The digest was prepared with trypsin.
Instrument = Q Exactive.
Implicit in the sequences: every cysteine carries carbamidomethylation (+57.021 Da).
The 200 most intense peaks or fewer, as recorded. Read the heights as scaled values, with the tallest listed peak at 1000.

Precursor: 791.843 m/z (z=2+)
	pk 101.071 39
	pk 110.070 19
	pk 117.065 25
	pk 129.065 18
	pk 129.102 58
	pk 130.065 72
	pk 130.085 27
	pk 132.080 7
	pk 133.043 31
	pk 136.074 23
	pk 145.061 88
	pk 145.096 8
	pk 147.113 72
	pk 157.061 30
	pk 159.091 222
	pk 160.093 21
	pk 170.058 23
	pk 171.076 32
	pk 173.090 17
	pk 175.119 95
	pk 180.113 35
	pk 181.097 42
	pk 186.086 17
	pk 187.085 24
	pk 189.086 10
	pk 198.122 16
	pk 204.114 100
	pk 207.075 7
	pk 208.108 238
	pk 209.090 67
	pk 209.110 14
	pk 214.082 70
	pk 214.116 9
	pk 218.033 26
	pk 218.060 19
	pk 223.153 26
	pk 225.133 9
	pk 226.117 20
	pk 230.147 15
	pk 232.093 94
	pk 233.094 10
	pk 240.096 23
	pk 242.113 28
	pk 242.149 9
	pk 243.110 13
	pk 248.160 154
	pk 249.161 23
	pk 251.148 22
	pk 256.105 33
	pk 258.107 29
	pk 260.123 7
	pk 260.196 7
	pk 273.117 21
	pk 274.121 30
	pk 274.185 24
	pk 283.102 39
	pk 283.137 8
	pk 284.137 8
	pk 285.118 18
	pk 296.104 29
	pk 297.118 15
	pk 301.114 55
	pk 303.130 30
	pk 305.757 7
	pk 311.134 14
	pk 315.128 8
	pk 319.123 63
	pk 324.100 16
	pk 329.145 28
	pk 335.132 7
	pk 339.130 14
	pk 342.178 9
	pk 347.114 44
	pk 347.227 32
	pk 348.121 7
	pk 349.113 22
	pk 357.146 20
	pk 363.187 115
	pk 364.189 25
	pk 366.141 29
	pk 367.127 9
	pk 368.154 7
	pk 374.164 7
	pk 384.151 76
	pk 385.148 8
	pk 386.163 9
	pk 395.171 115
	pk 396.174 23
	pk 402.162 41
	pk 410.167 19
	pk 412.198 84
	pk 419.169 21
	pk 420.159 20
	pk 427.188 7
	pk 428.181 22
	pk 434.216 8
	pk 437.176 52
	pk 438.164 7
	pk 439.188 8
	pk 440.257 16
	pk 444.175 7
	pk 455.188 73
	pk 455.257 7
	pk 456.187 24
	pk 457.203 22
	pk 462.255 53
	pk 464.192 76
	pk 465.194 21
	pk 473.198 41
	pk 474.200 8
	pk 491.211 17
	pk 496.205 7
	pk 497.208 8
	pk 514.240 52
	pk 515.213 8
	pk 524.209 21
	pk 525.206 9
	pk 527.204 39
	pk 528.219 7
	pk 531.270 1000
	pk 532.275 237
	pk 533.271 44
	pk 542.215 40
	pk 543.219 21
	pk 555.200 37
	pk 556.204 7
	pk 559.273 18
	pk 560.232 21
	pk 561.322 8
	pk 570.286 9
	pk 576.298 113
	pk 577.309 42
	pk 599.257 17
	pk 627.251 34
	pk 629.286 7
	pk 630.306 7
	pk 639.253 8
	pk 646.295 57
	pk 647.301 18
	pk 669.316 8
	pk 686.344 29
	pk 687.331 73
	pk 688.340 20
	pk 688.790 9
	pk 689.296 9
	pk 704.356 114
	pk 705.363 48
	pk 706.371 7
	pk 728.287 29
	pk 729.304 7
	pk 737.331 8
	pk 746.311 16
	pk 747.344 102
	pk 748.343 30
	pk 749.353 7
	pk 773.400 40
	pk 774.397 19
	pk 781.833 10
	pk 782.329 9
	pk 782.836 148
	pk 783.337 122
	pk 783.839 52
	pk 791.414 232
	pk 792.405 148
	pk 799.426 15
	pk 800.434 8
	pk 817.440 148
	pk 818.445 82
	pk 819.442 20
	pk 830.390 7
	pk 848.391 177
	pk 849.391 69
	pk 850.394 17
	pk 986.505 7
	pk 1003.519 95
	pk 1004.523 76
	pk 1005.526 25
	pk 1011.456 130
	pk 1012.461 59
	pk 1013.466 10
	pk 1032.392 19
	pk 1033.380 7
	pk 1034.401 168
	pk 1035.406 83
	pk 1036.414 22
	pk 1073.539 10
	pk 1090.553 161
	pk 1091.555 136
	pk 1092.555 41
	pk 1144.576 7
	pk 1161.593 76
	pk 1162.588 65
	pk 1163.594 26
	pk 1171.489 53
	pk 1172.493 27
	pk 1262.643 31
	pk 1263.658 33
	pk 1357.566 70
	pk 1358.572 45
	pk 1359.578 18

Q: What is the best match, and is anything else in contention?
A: QPWCYTTDPCVR
Reliability: 99%

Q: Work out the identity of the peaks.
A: y4 531.270; b2-H2O 208.108; y4 isotope 532.275; Imm-W 159.091; y7 848.391; b8-H2O 1034.401; p-H2O++ 782.836; y8 1011.456; p-H2O++ isotope 783.337; b3-NH3 395.171; y6 747.344; y1 175.119; b3 412.198; b8-H2O isotope 1035.406; y10 1357.566; y7 isotope 849.391; b2-NH3 209.090; y8 isotope 1012.461; y5 646.295; y9 1171.489; p-H2O++ 2nd isotope 783.839; y4-NH3 514.240; y10 isotope 1358.572; int WC 347.114; a1 101.071; b4-NH3 555.200; Imm-C(cam) 133.043; y6 isotope 748.343; int CY-CO 296.104; y9 isotope 1172.493; y2 274.185; Imm-Y 136.074; b3-NH3 isotope 396.174; b8-H2O 2nd isotope 1036.414; Imm-W isotope 160.093; b2 226.117; y10 2nd isotope 1359.578; y5 isotope 647.301; y7 2nd isotope 850.394; a2 198.122; int CY 324.100; b2-H2O isotope 209.110; y8 2nd isotope 1013.466; int PW 284.137; y3 434.216; b4-NH3 isotope 556.204; int WC isotope 348.121; y6 2nd isotope 749.353; y7-H2O 830.390
Probably co-isolated: SGSSTASWIQNVDTK, charge 2, m/z 790.88; its peaks: b2 145.061; y1 147.113; b3 232.093; y2 248.160; b4 319.123; y3 363.187; y4 462.255; b6 491.211; y5 576.298; y6 704.356; y7 817.440; y8 1003.519; y9 1090.553; y10 1161.593; y11 1262.643